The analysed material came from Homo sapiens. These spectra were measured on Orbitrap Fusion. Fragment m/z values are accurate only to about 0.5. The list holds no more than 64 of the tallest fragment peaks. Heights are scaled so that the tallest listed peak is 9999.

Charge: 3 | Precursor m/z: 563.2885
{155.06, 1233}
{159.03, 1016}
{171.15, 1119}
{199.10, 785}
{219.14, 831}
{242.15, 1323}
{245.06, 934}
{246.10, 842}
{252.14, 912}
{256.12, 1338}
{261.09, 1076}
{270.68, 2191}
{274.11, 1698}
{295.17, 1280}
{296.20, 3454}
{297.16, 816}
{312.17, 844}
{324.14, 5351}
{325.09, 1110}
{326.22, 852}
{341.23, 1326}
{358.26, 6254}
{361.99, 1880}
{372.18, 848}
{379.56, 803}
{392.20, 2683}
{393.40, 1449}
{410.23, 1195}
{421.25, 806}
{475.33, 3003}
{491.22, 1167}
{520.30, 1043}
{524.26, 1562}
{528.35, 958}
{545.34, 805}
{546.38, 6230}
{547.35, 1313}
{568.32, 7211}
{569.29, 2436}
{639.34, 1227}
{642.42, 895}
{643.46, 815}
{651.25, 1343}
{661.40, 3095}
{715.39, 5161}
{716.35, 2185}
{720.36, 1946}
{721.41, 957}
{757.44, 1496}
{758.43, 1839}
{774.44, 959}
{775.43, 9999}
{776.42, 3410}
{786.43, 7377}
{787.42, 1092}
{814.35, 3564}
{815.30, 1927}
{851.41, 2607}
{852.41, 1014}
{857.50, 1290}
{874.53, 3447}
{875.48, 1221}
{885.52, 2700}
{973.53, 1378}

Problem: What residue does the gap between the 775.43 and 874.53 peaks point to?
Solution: The distance between the peaks is 99.10, which fits the residue mass of valine (V), 99.07.

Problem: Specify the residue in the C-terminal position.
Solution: K, that is, lysine.

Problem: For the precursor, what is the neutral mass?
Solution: 1686.844 Da [(m/z − 1.00728) × 3].

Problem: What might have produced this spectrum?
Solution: HWPFM[+15.9949]VVNDAGR[+10.0083]PK[+8.0142] 0.99

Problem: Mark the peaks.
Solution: 775.43 is y7; 786.43 is a6; 568.32 is b4; 358.26 is b5++; 546.38 is y5; 324.14 is b2; 715.39 is b5; 814.35 is b6; 296.20 is a2; 874.53 is y8; 776.42 is y7 isotope; 661.40 is y6; 475.33 is y4; 569.29 is b4 isotope; 716.35 is b5 isotope; 815.30 is b6 isotope; 758.43 is b13-H2O++ or y7-NH3; 973.53 is y9; 547.35 is y5 isotope; 857.50 is y8-NH3; 155.06 is y1; 875.48 is y8 isotope; 159.03 is W immonium; 528.35 is y5-H2O; 252.14 is y2; 421.25 is b3

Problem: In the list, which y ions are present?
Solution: y1, y2, y4, y5, y6, y7, y8 and y9.